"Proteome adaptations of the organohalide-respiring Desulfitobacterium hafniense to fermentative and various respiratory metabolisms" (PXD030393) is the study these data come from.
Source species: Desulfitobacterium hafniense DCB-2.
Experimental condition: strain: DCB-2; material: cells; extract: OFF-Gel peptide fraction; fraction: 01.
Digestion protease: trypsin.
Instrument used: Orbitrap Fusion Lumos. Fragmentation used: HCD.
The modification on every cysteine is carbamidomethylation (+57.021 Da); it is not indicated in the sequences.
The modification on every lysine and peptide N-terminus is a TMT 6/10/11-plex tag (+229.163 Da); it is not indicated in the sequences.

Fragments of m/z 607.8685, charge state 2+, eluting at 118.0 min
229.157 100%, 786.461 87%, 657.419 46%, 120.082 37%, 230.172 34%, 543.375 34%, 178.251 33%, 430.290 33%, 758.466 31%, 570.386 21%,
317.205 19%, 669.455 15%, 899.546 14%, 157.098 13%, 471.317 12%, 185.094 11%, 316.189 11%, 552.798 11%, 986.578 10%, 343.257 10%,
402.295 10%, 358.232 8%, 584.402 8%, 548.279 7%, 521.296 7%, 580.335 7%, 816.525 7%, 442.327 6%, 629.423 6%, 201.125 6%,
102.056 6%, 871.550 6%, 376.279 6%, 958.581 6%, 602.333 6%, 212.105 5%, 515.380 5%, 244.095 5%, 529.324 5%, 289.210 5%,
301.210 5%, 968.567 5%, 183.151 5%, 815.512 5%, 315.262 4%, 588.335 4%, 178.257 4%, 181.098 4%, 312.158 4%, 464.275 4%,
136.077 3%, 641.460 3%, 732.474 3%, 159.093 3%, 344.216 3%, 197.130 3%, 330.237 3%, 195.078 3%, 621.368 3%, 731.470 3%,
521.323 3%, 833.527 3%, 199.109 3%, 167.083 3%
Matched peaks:
y2+	229.157
y3+	316.189
b1+	317.205
b2+	430.290
b3+	543.375
b4+	657.419
b5+	786.461
b6+	899.546
b7+	986.578
b7-H2O+	968.567
a1+	289.210
a2+	402.295
a3+	515.380
a4+	629.423
a5+	758.466
a6+	871.550
a7+	958.581
SP-CO internal	157.098
SP-H2O internal	167.083
SP internal	185.094
IS internal	201.125
NE internal	244.095
E immonium	102.056
cleaved tag	230.172
Proposed peptides:
1. SLLNEISPL: very high
Chemical formula: C52[13C]4H96N11[15N]O17 | Theoretical neutral mass: 1213.7121 Da | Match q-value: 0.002 | Protein's organism: Desulfitobacterium hafniense | Order not fixed by the main ion series: P8-L9